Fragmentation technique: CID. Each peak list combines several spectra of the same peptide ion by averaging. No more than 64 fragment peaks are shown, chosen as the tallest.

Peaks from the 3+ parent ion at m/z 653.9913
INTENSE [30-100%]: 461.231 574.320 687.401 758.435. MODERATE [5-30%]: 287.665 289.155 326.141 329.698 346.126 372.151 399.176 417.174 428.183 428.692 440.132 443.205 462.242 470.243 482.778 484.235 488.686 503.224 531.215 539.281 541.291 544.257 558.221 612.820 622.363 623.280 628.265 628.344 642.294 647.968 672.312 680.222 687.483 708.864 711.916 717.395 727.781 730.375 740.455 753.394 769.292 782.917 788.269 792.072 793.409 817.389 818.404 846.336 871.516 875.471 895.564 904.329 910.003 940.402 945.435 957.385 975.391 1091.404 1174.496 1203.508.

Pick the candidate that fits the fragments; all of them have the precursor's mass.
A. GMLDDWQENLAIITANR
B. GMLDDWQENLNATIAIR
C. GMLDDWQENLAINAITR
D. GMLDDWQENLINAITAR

Pick A, GMLDDWQENLAIITANR. Ion matches (b and y): 10 for A, 5 for B, 8 for C and 5 for D.

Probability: 0.99
Interpreted peaks:
mz,ion
687.401,y6
574.320,y5
758.435,y7
461.231,y4
462.242,y4 isotope
871.516,y8
287.665,y5++
289.155,y2
612.820,y11-H2O++
957.385,b8-H2O
647.968,precursor-H2O+++
846.336,b7
417.174,b4
975.391,b8
558.221,int. WQEN